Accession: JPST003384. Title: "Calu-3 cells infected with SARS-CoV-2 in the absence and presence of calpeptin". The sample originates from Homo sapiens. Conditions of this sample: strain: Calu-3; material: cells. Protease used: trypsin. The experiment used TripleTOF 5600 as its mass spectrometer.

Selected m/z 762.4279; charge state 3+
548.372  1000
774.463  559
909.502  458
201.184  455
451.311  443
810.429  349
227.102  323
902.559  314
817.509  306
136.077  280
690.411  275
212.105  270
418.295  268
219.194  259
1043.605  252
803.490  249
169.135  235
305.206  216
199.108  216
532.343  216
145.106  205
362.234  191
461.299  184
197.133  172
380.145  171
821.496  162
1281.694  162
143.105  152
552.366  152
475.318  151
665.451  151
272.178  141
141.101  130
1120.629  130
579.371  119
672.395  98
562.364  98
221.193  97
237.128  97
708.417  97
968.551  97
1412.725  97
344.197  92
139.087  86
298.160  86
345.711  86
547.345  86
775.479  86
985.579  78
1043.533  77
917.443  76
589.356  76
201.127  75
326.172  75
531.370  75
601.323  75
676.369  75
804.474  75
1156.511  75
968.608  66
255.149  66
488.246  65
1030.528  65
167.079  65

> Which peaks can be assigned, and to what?
- imm. Y, 136.077
- int. VPE, 326.172
- b1, 362.234
- int. TYD, 380.145
- y1, 451.311
- b2, 475.318
- y2, 548.372
- b3, 589.356
- b4-H2O, 672.395
- b4, 690.411
- y4, 774.463
- b5, 803.490
- b6, 902.559
- b7-H2O, 985.579
- b9, 1281.694
- b10, 1412.725

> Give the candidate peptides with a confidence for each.
  [iTRAQ8plex]-GINTLVTYDMVPEPK[iTRAQ8plex]: very high, 99%

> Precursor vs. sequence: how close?
The calculated m/z comes out at 762.4272, for an error of +0.9 ppm.

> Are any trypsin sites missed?
No site was missed.